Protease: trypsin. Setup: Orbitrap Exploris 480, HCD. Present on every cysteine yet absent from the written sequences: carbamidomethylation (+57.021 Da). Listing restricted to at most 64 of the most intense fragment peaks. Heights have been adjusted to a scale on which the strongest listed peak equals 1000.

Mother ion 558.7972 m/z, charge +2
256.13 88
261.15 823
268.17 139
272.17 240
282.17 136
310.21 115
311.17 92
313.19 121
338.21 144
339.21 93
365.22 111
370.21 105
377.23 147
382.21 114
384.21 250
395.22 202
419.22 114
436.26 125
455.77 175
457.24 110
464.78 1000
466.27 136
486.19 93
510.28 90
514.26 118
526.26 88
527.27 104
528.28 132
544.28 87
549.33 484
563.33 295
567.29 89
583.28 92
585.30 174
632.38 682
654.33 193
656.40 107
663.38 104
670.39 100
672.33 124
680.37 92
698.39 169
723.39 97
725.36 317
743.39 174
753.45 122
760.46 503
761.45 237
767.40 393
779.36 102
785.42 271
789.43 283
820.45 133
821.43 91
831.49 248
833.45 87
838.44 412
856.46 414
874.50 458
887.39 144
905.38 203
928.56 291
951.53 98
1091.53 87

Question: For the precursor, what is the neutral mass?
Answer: By the relation M = (m/z − 1.00728) × 2, M is 1115.580 Da.

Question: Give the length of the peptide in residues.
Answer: Number of residues: 12.

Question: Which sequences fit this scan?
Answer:
1. ALGASQGLSALE, 0.99

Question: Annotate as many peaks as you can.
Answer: 261.15 (y2), 856.46 (b10), 838.44 (b10-H2O), 767.40 (b9-H2O), 785.42 (b9), 585.30 (b7), 698.39 (b8), 528.28 (b6), 313.19 (b4), 382.21 (b5-H2O), 419.22 (y4), 951.53 (b11-H2O), 567.29 (b7-H2O)

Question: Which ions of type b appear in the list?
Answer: b4, b6, b7, b8, b9 and b10.